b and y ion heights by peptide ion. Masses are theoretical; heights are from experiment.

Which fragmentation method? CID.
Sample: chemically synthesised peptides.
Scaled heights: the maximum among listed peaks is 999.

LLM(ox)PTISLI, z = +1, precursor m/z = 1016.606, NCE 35
903.522	13 (y8)
885.511	999 (b8)
790.438	285 (y7)
772.427	426 (b7)
685.395	627 (b6)
643.403	875 (y6)
572.311	111 (b5)
546.350	32 (y5)
471.264	6 (b4)
445.302	12 (y4)
374.211	86 (b3)
332.218	6 (y3)

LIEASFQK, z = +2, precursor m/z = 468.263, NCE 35
822.436	52 (y7)
789.414	36 (b7)
709.352	999 (y6)
661.356	7 (b6)
580.309	254 (y5)
514.287	17 (b5)
509.272	103 (y4)
427.255	42 (b4)
422.240	30 (y3)
411.721	33 (y7 2+)
356.218	90 (b3)
355.179	14 (y6 2+)
290.658	1 (y5 2+)
275.171	7 (y2)
255.140	1 (y4 2+)
227.175	440 (b2)
147.113	9 (y1)

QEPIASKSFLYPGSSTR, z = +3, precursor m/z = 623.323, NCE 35
1264.657	12 (b11)
1114.553	14 (y10)
1101.594	18 (b10)
1027.521	12 (y9)
988.510	12 (b9)
880.452	47 (y8)
870.452	21 (y16 2+)
847.425	11 (b16 2+)
841.441	28 (b8)
805.930	999 (y15 2+)
767.368	147 (y7)
757.404	21 (y14 2+)
754.409	20 (b7)
753.385	15 (b14 2+)
700.862	48 (y13 2+)
681.359	13 (b12 2+)
665.344	58 (y12 2+)
632.832	9 (b11 2+)
626.314	6 (b6)
604.305	815 (y6)
557.780	5 (y10 2+)
551.301	25 (b10 2+)
539.282	10 (b5)
514.264	28 (y9 2+)
507.252	146 (y5)
494.759	21 (b9 2+)
468.245	11 (b4)
450.231	101 (y4)
421.224	9 (b8 2+)
384.188	156 (y7 2+)
363.199	24 (y3)
355.161	11 (b3)
302.656	446 (y6 2+)
276.167	16 (y2)
258.108	90 (b2)
254.130	9 (y5 2+)
182.103	1 (y3 2+)
175.119	1 (y1)

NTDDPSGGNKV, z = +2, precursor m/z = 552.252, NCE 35
989.453	12 (y10)
986.417	22 (b10)
888.406	604 (y9)
858.322	94 (b9)
773.379	242 (y8)
744.279	26 (b8)
687.258	33 (b7)
658.352	548 (y7)
630.237	95 (b6)
561.299	26 (y6)
543.205	999 (b5)
495.230	171 (y10 2+)
493.712	229 (b10 2+)
474.267	131 (y5)
446.152	372 (b4)
444.707	13 (y9 2+)
417.246	28 (y4)
387.193	2 (y8 2+)
360.224	20 (y3)
331.125	39 (b3)
329.680	12 (y7 2+)
281.153	1 (y6 2+)
246.181	46 (y2)
216.098	261 (b2)

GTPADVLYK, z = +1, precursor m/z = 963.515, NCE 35
906.493	14 (y8)
817.409	239 (b8)
805.445	999 (y7)
708.393	18 (y6)
654.346	217 (b7)
637.356	149 (y5)
541.262	121 (b6)
522.329	402 (y4)
442.193	34 (b5)
423.260	305 (y3)
327.166	13 (b4)
310.176	87 (y2)

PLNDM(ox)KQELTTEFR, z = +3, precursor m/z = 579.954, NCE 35
1298.641	1 (y10)
1186.577	2 (b10)
1151.605	8 (y9)
1085.530	18 (b9)
1023.511	49 (y8)
972.445	28 (b8)
895.452	156 (y7)
843.403	23 (b7)
820.901	240 (y13 2+)
782.372	15 (b13 2+)
766.409	260 (y6)
764.359	999 (y12 2+)
715.344	156 (b6)
708.837	90 (b12 2+)
707.338	109 (y11 2+)
653.325	746 (y5)
649.824	449 (y10 2+)
644.316	22 (b11 2+)
593.792	40 (b10 2+)
587.249	72 (b5)
576.306	1 (y9 2+)
552.278	434 (y4)
543.268	215 (b9 2+)
512.259	40 (y8 2+)
486.726	169 (b8 2+)
451.230	100 (y3)
448.230	5 (y7 2+)
440.214	247 (b4)
422.205	48 (b7 2+)
383.708	4 (y6 2+)
358.176	8 (b6 2+)
327.166	18 (y5 2+)
325.187	62 (b3)
322.187	402 (y2)
276.642	16 (y4 2+)
226.119	3 (y3 2+)
211.144	105 (b2)
175.119	17 (y1)

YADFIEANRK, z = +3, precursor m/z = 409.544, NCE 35
924.410	1 (b8)
810.367	1 (b7)
739.330	8 (b6)
730.421	5 (y6)
617.337	36 (y5)
610.287	9 (b5)
540.759	1 (b9 2+)
532.280	920 (y9 2+)
497.203	539 (b4)
496.762	999 (y8 2+)
488.294	56 (y4)
439.248	95 (y7 2+)
417.257	12 (y3)
365.714	55 (y6 2+)
350.135	23 (b3)
309.172	21 (y5 2+)
303.214	4 (y2)
244.651	60 (y4 2+)
235.108	136 (b2)
209.132	4 (y3 2+)
152.111	1 (y2 2+)
147.113	23 (y1)

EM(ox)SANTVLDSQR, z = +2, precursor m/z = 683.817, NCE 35
1237.584	2 (y11)
1192.515	19 (b11)
1090.549	145 (y10)
1064.456	10 (b10)
1003.517	56 (y9)
977.424	49 (b9)
932.480	285 (y8)
862.398	29 (b8)
818.437	218 (y7)
749.313	92 (b7)
717.389	294 (y6)
650.245	21 (b6)
619.296	143 (y11 2+)
618.321	999 (y5)
549.197	18 (b5)
505.237	490 (y4)
502.262	3 (y9 2+)
435.154	16 (b4)
390.210	238 (y3)
364.117	10 (b3)
359.198	5 (y6 2+)
303.178	37 (y2)
277.085	27 (b2)

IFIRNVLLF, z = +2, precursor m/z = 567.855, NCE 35
1021.619	7 (y8)
969.624	295 (b8)
874.551	118 (y7)
856.540	698 (b7)
761.467	10 (y6)
743.456	149 (b6)
644.388	29 (b5)
605.366	13 (y5)
511.313	36 (y8 2+)
485.316	999 (b8 2+)
437.779	16 (y7 2+)
428.774	366 (b7 2+)
392.254	43 (y3)
381.237	8 (y6 2+)
374.244	24 (b3)
372.232	21 (b6 2+)
279.170	332 (y2)
261.160	32 (b2)
166.086	69 (y1)

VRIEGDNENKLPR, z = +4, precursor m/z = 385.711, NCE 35
1042.528	1 (y9)
1027.480	7 (b9)
913.437	3 (b8)
870.479	1 (y7)
784.395	16 (b7)
756.436	2 (y6)
683.360	1 (b12 2+)
670.352	27 (b6)
642.831	71 (y11 2+)
634.833	11 (b11 2+)
627.394	15 (y5)
586.289	179 (y10 2+)
578.291	191 (b10 2+)
555.325	44 (b5)
514.244	54 (b9 2+)
513.351	156 (y4)
498.303	163 (b4)
493.257	288 (y8 2+)
480.923	999 (y12 3+)
457.222	84 (b8 2+)
435.743	603 (y7 2+)
428.890	600 (y11 3+)
392.701	10 (b7 2+)
385.863	2 (b10 3+)
385.256	2 (y3)
378.722	71 (y6 2+)
369.261	338 (b3)
348.181	164 (y9 3+)
335.680	119 (b6 2+)
329.174	46 (y8 3+)
314.200	375 (y5 2+)
290.831	40 (y7 3+)
278.166	33 (b5 2+)
272.172	470 (y2)
257.179	89 (y4 2+)
256.177	524 (b2)
249.655	516 (b4 2+)
193.132	15 (y3 2+)
185.134	50 (b3 2+)
175.119	153 (y1)
136.589	7 (y2 2+)

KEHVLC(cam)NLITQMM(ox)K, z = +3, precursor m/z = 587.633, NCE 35
1336.704	1 (b11)
1267.621	1 (y10)
1208.646	2 (b10)
1154.537	7 (y9)
1107.598	21 (b9)
994.514	111 (b8)
994.506	111 (y8)
881.430	73 (b7)
880.463	49 (y7)
816.899	31 (y13 2+)
807.894	134 (b13 2+)
767.387	731 (b6)
767.379	731 (y6)
752.378	36 (y12 2+)
734.376	58 (b12 2+)
683.848	27 (y11 2+)
668.856	67 (b11 2+)
654.295	983 (y5)
634.314	70 (y10 2+)
607.356	72 (b5)
604.826	112 (b10 2+)
577.772	179 (y9 2+)
554.303	999 (b9 2+)
553.247	140 (y4)
497.761	798 (b8 2+)
497.757	798 (y8 2+)
494.272	77 (b4)
441.219	175 (b7 2+)
440.735	25 (y7 2+)
425.189	77 (y3)
395.204	34 (b3)
384.197	110 (b6 2+)
384.193	110 (y6 2+)
327.651	41 (y5 2+)
304.182	16 (b5 2+)
294.148	32 (y2)
277.127	7 (y4 2+)
258.145	11 (b2)
247.640	4 (b4 2+)
213.098	23 (y3 2+)
198.106	7 (b3 2+)